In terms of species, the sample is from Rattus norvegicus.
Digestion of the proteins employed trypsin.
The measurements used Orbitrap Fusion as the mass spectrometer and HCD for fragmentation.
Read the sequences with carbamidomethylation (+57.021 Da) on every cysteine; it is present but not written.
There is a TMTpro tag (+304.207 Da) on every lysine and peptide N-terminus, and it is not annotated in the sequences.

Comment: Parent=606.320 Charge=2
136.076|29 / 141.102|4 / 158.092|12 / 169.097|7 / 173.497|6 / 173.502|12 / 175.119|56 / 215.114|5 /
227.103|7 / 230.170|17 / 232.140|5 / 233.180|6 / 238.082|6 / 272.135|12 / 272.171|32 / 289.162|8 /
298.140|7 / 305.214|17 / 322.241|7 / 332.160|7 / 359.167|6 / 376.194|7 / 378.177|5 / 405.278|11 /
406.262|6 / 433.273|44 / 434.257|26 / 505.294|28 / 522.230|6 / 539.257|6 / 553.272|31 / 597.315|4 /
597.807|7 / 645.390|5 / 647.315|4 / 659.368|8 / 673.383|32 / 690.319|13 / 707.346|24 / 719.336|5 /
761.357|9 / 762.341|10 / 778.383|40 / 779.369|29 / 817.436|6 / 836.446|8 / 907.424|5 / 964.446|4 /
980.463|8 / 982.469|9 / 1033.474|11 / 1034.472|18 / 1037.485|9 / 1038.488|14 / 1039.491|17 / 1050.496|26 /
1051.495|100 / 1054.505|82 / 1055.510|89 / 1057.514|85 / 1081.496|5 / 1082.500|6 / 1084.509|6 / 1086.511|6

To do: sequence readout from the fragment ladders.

Precursor record: m/z 606.320 | charge 2+ | neutral mass 1210.625 Da.

y ladder, read from the C-terminal end, beginning with water plus a proton (19.018):
y1 175.119: +156.101 = R
y2 289.162: +114.043 = N
y3 376.194: +87.032 = S
y4 539.257: +163.063 = Y
y6 707.346: +168.089 = a gap consistent with A + P
y7 778.383: +71.037 = A
Spacing between the final y ion and MH+: 433.25 = E with the terminal +304.21

Reading the b ions from the N-terminus, with a proton (1.007) as the start:
b1 434.257: +433.250 = E with the terminal +304.21
b2 505.294: +71.037 = A
b4 673.383: +168.089 = a gap consistent with A + P
b5 836.446: +163.063 = Y
Beyond the last b ion, up to the whole peptide (MH+, less water): 357.18 = an unresolved gap

Sequence with mass gaps: EA[168.089]YSNR.

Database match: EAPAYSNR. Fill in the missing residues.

PA accounts for the 168.089 gap (calc. 168.090).
Total: 1210.627 Da calculated, 1210.625 Da from the precursor.

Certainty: 99%
Ion assignments:
136.076	imm Y
158.092	y(1)-NH3
175.119	y(1)
272.135	y(2)-NH3
289.162	y(2)
305.214	whole tag
332.160	int PAY
359.167	y(3)-NH3
376.194	y(3)
406.262	a(1)
434.257	b(1)
505.294	b(2)
522.230	y(4)-NH3
539.257	y(4)
597.315	p-H2O²⁺
597.807	p-NH3²⁺
645.390	a(4)
673.383	b(4)
690.319	y(6)-NH3
707.346	y(6)
761.357	y(7)-NH3
778.383	y(7)
836.446	b(5)